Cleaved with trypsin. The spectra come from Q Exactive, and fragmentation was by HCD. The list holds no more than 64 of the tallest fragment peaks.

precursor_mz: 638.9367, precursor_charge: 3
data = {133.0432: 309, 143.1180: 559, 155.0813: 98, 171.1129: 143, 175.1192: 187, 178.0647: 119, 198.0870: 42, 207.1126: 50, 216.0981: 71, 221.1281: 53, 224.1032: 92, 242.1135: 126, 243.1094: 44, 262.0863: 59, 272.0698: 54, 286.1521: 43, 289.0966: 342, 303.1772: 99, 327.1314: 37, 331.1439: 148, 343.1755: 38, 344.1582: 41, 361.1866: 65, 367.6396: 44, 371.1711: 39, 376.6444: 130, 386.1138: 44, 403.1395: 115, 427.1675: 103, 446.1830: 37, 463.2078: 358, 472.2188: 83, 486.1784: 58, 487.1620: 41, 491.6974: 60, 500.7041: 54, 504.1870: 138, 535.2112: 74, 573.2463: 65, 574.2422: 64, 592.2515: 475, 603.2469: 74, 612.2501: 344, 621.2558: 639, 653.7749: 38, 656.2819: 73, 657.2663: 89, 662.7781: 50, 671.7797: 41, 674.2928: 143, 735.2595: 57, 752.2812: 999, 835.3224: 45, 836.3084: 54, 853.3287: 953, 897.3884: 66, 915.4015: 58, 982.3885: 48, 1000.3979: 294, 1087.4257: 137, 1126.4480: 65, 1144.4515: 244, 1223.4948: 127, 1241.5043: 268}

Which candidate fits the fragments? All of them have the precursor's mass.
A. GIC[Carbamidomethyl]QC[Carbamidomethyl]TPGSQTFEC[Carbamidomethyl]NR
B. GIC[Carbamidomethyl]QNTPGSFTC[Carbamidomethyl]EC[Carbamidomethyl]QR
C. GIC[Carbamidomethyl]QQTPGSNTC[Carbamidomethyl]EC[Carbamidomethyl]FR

Answer: B, GIC[Carbamidomethyl]QNTPGSFTC[Carbamidomethyl]EC[Carbamidomethyl]QR. Count of matched b and y ions: 3 for A, 20 for B and 3 for C.

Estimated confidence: very strong, 99%
Peak labels: 752.2812 (y5), 853.3287 (y6), 621.2558 (y10++), 143.1180 (a2), 592.2515 (y4), 463.2078 (y3), 612.2501 (y10-H2O++), 289.0966 (internal C[Carbamidomethyl]Q), 133.0432 (C(cam) immonium), 1000.3979 (y7), 1241.5043 (y10), 1144.4515 (y9), 175.1192 (y1), 331.1439 (b3), 674.2928 (b6), 171.1129 (b2), 504.1870 (internal C[Carbamidomethyl]QNT), 1087.4257 (y8), 376.6444 (y5++), 1223.4948 (y10-H2O), 242.1135 (internal PGS), 403.1395 (internal C[Carbamidomethyl]QN), 427.1675 (y6++), 303.1772 (y2), 155.0813 (internal PG), 224.1032 (internal PGS-H2O), 657.2663 (b6-NH3), 535.2112 (y8-H2O++), 656.2819 (b6-H2O), 216.0981 (internal NT), 897.3884 (b9-H2O), 573.2463 (b5), 1126.4480 (y9-H2O), 574.2422 (y4-H2O), 491.6974 (y7-H2O++), 262.0863 (internal TC[Carbamidomethyl]), 915.4015 (b9), 735.2595 (y5-NH3), 836.3084 (y6-NH3), 500.7041 (y7++), 662.7781 (y11-H2O++), 982.3885 (y7-H2O), 835.3224 (y6-H2O), 367.6396 (y5-H2O++), 243.1094 (internal QN), 286.1521 (y2-NH3), 198.0870 (internal NT-H2O), 671.7797 (y11++), 344.1582 (internal QNT), 446.1830 (y3-NH3)